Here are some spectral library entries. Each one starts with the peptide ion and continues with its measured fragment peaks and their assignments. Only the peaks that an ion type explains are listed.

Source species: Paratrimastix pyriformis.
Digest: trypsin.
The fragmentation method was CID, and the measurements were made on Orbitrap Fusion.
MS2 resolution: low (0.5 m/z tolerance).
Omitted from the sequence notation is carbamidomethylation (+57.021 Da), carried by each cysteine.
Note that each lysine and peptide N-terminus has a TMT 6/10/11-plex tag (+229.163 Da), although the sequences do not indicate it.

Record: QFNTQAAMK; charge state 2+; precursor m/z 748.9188
{330.29, 800} [a1]
{358.27, 2583} [b1]
{376.32, 2590} [y1]
{477.28, 694} [a2]
{505.32, 1306} [b2]
{507.37, 2815} [y2]
{578.31, 2123} [y3]
{591.35, 270} [a3]
{619.32, 1948} [b3]
{649.38, 3176} [y4]
{720.37, 1245} [b4]
{740.22, 10000} [prec-H2O++]
{760.52, 419} [y5-NH3]
{777.46, 1267} [y5]
{820.50, 455} [a5]
{848.47, 1919} [b5]
{878.51, 1835} [y6]
{919.44, 2656} [b6]
{920.59, 379} [b6 iso1]
{990.52, 2289} [b7]
{991.38, 402} [b7 iso1]
{992.70, 2756} [y7]
{1121.69, 2106} [b8 or y8-H2O]
{1139.70, 4373} [y8]
{1140.51, 609} [y8 iso1]
Probability correct: 99%